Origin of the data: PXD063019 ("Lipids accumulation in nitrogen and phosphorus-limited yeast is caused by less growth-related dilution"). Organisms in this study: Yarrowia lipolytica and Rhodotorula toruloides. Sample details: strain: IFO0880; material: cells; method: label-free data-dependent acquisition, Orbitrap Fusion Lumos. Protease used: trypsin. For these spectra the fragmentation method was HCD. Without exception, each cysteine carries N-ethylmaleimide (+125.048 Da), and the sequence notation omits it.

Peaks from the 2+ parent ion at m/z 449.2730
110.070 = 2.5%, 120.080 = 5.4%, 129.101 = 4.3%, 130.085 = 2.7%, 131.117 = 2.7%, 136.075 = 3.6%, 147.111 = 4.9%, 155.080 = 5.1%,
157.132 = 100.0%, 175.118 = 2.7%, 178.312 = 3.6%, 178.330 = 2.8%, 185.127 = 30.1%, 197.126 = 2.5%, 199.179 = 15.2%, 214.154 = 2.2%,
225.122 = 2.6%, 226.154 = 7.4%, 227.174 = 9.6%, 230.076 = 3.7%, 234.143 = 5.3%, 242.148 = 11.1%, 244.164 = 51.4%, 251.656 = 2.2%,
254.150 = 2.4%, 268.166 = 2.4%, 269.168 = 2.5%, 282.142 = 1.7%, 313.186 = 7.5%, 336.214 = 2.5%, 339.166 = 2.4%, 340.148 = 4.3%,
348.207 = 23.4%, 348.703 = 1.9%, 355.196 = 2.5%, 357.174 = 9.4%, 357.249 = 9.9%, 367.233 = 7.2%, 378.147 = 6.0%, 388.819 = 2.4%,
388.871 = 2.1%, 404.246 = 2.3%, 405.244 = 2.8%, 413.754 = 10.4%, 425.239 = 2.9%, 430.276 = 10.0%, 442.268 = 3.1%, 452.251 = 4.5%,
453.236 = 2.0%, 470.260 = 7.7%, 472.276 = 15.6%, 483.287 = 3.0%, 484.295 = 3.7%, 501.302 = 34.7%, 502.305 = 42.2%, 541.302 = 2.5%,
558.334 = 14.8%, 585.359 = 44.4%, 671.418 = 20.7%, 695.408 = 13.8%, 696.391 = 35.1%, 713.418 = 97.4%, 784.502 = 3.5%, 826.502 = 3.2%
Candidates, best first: {"ALQLDLPK": 0.99}
Mods: none | Chemical formula: C41H72N10O12 | Precursor mass error: -1.9 ppm | Intensity explained: 66% | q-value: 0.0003 | Order not fixed by the main ion series: none
Identified fragments:
147.11 y1 +K
244.16 y2 +P
357.25 y3 +L
472.28 y4 +D
585.36 y5 +L
713.42 y6 +Q
826.50 y7 +L
413.75 y7^2+
185.13 b2 +AL
313.19 b3 +Q
541.30 b5 +LD
129.10 y1-18
130.09 y1-17
226.15 y2-18
695.41 y6-18
696.39 y6-17
348.21 y6-18^2+
348.70 y6-17^2+
405.24 y7-17^2+
157.13 a2
214.15 int LQ-28
242.15 int LQ
357.17 int QLD
470.26 int LQLD